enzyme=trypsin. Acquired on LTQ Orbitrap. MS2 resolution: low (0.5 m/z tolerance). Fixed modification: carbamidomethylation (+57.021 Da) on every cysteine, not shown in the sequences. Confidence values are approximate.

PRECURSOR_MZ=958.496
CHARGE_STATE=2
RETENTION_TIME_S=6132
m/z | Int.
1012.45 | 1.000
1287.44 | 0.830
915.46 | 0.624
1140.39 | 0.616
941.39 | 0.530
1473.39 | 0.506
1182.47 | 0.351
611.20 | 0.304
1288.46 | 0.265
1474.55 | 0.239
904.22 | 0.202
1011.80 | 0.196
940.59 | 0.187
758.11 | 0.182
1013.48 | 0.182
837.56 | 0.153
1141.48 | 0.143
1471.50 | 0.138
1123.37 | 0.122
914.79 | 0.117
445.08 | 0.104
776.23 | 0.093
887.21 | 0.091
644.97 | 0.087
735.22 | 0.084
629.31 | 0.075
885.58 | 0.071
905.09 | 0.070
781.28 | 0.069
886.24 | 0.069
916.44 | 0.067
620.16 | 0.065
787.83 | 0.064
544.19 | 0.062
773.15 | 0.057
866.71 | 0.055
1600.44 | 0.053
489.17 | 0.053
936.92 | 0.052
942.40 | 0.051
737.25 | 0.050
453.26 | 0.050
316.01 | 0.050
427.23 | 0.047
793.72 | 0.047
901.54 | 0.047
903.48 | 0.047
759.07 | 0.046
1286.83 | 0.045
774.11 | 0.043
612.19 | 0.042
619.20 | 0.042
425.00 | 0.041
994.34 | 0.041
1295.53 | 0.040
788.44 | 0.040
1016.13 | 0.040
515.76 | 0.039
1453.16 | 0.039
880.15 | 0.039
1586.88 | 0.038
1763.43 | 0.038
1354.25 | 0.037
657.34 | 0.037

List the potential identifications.
EISLWFQPEELVEYK(+6) [confident, 99%]

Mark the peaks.
| m/z | ion |
|---|---|
| 316.01 | y(2) |
| 425.00 | b(4)-H2O |
| 445.08 | y(3) |
| 544.19 | y(4) |
| 611.20 | b(5)-H2O |
| 612.19 | b(5)-H2O M+1 |
| 629.31 | b(5) |
| 657.34 | y(5) |
| 737.25 | y(11)++ |
| 758.11 | b(6)-H2O |
| 759.07 | b(6)-H2O M+1 |
| 776.23 | b(6) |
| 793.72 | y(12)++ |
| 837.56 | y(13)++ |
| 886.24 | b(7)-H2O |
| 887.21 | b(7)-NH3 |
| 904.22 | b(7) |
| 905.09 | b(7) M+1 |
| 915.46 | y(7) |
| 916.44 | y(7) M+1 |
| 994.34 | y(8)-H2O |
| 1012.45 | y(8) |
| 1013.48 | y(8) M+1 |
| 1123.37 | y(9)-NH3 |
| 1140.39 | y(9) |
| 1141.48 | y(9) M+1 |
| 1287.44 | y(10) |
| 1288.46 | y(10) M+1 |
| 1471.50 | b(12) |
| 1473.39 | y(11) |
| 1474.55 | y(11) M+1 |
| 1600.44 | b(13) |